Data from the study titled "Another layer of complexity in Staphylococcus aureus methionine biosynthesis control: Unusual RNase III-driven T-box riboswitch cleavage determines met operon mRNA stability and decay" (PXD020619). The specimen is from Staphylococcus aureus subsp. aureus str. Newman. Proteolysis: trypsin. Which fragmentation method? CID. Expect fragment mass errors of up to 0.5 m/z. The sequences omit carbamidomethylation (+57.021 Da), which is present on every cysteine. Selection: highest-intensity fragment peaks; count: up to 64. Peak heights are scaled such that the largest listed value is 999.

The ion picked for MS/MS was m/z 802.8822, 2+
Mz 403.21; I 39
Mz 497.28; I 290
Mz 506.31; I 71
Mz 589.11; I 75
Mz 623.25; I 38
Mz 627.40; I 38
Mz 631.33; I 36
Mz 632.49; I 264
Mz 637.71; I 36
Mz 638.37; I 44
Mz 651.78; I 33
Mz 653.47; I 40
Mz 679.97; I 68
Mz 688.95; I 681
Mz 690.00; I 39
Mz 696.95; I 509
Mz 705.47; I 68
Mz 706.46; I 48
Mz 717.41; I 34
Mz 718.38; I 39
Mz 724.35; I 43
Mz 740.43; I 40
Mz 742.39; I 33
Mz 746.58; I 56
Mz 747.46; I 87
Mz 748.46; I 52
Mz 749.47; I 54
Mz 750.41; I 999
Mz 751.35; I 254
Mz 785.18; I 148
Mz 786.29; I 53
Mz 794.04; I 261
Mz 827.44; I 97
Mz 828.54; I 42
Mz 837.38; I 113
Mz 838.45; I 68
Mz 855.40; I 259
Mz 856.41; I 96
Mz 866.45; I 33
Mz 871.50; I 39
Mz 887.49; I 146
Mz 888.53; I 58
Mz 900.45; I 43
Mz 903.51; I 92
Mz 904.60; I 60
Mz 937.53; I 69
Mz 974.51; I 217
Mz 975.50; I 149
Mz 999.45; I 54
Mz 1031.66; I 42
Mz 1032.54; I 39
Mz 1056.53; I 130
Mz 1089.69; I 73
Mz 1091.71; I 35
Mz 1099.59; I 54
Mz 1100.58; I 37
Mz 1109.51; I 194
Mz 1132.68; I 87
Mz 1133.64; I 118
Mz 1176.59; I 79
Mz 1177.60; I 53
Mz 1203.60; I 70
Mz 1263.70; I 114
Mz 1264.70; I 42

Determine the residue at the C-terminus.
Arginine, written R.

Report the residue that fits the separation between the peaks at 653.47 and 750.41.
The peaks are 96.94 apart, matching proline (P) with residue mass 97.05.

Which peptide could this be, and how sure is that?
LDISSDSHPFYTGR(+10.01)
Confidence: very strong

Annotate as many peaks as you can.
y4 = 506.31; y5 = 653.47; y6 = 750.41; y7 = 887.49; y8 = 974.51; y10 = 1176.59; y11 = 1263.70; y11(2+) = 632.49; y12(2+) = 688.95; b6 = 631.33; b7 = 718.38; b8 = 855.40; b10 = 1099.59; b8-H2O = 837.38; a8 = 827.44; prec-H2O(2+) = 794.04; y6 M+1 = 751.35; b8-H2O M+1 = 838.45; b8 M+1 = 856.41; y7 M+1 = 888.53; y8 M+1 = 975.50; b10 M+1 = 1100.58; y10 M+1 = 1177.60; y11 M+1 = 1264.70